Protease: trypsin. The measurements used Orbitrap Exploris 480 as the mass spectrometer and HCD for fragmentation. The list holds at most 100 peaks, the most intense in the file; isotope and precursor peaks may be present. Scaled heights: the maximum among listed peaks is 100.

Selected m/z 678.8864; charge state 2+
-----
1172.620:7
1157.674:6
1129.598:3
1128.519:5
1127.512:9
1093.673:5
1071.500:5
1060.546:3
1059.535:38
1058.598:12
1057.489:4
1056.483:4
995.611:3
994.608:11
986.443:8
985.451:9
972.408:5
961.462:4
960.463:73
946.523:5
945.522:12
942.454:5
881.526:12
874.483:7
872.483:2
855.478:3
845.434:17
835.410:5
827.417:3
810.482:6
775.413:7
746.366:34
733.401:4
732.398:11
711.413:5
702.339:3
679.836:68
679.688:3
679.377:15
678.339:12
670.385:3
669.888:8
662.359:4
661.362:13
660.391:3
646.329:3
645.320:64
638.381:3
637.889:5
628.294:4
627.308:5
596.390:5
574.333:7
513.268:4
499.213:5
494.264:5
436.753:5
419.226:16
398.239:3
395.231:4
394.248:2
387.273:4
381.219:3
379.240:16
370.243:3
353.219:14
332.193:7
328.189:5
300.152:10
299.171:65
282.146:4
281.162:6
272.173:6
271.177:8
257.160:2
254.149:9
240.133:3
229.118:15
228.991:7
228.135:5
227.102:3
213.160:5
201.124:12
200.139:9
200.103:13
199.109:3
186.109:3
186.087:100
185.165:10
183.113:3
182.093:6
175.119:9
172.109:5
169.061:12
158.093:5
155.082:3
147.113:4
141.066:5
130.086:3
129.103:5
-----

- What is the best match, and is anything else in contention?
  1) QAVIAVDM[Oxidation]IKPR (confidence 0.99)

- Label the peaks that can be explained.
  m/z 175.119: y1 +R
m/z 272.173: y2 +P
m/z 660.391: y5 +M[Oxidation]IK
m/z 775.413: y6 +D
m/z 874.483: y7 +V
m/z 945.522: y8 +A
m/z 1058.598: y9 +I
m/z 1157.674: y10 +V
m/z 200.103: b2 +QA
m/z 299.171: b3 +V
m/z 158.093: y1-NH3
m/z 596.390: y5-CH4SO
m/z 711.413: y6-CH4SO
m/z 810.482: y7-CH4SO
m/z 881.526: y8-CH4SO
m/z 994.608: y9-CH4SO
m/z 1093.673: y10-CH4SO
m/z 182.093: b2-H2O
m/z 281.162: b3-H2O
m/z 282.146: b3-NH3
m/z 394.248: b4-H2O
m/z 395.231: b4-NH3
m/z 172.109: a2
m/z 271.177: a3
m/z 669.888: precursor-H2O++
m/z 670.385: precursor-H2O++ isotope
m/z 946.523: y8 isotope
m/z 995.611: y9-CH4SO isotope

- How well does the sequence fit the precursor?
  From the calculated m/z, 678.8870, an error of -0.9 ppm follows.

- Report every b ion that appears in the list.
  b2 and b3.